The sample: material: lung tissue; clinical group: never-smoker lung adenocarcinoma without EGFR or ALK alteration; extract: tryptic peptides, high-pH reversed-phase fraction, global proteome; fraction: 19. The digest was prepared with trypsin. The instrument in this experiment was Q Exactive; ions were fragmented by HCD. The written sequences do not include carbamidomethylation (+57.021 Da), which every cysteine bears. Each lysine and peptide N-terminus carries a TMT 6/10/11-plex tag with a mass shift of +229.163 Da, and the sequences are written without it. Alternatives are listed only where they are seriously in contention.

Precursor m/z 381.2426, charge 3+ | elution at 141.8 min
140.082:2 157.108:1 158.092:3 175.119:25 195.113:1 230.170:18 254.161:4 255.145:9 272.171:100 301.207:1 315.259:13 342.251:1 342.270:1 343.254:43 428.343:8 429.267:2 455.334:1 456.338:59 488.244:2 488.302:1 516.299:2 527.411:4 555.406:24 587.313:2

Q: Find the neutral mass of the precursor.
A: Result 1140.706 Da; calc: (m/z − 1.00728) × 3.

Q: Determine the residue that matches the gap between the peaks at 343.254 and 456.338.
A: The match is leucine or isoleucine (L/I): gap 113.084, residue mass 113.084.

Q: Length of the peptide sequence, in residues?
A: Peptide length = 8 residues.

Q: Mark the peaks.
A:
mz,ion
157.108,y1-H2O
158.092,y1-NH3
175.119,y1
230.170,intact tag
254.161,y2-H2O
255.145,y2-NH3
272.171,y2
315.259,a1
343.254,b1
428.343,a2
456.338,b2
488.244,y4
527.411,a3
555.406,b3
587.313,y5

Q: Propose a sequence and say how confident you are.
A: LLVVTDPR
Est. probability: 0.99

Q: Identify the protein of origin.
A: Small ribosomal subunit protein uS2B (RPSA2, A0A8I5KQE6), residues 121 to 128 (not unique: other genes encoding it, 1).

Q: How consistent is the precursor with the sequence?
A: Calc. m/z 381.2429, error -0.9 ppm.